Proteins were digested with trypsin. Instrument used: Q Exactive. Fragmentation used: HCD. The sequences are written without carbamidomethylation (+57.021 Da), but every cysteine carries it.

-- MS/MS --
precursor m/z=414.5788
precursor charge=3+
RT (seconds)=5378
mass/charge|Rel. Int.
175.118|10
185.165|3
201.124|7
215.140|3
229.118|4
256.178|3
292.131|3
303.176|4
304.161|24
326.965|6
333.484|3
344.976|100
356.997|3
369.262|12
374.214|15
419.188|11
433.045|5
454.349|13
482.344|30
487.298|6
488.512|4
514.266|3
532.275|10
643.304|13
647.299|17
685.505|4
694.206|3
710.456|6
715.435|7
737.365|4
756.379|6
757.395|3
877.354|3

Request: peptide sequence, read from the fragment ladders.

The precursor ion (m/z 414.5788, charge 3+) has a neutral mass of 1240.715 Da.

Starting from water plus a proton (19.018), the y series reads from the C-terminus:
y1 175.118: +156.100 = R
y2 304.161: +129.043 = E
y3 419.188: +115.027 = D
y4 532.275: +113.087 = L/I
y5 647.299: +115.024 = D
Delta mass, final y ion to intact peptide (MH+): 594.42 = residues not identified by this step

b series, N-terminal end first, starting from the mass of a proton (1.007):
b2 256.178: +255.171 = a gap consistent with R + V
b3 369.262: +113.084 = L/I
b4 482.344: +113.082 = L/I
b6 710.456: +228.112 = a gap consistent with D + L/I, or E + V, or M + P

Given the precursor mass, the b ion at 482.344 and the y ion at 647.299 break bonds that are 113.09 apart: L/I

What the steps support is {255.171}LLLDLDER; they leave the rest open. Leu and Ile weigh the same, so both are written L.

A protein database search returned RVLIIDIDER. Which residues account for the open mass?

RV accounts for the 255.171 gap (calc. 255.170).
Its calculated mass is 1240.714 Da, and the precursor gives 1240.715.

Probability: 0.99
Annotated peaks: 175.118 (y1+) | 256.178 (b2+) | 304.161 (y2+) | 369.262 (b3+) | 419.188 (y3+) | 454.349 (a4+) | 482.344 (b4+) | 514.266 (y4-H2O+) | 532.275 (y4+) | 647.299 (y5+) | 710.456 (b6+)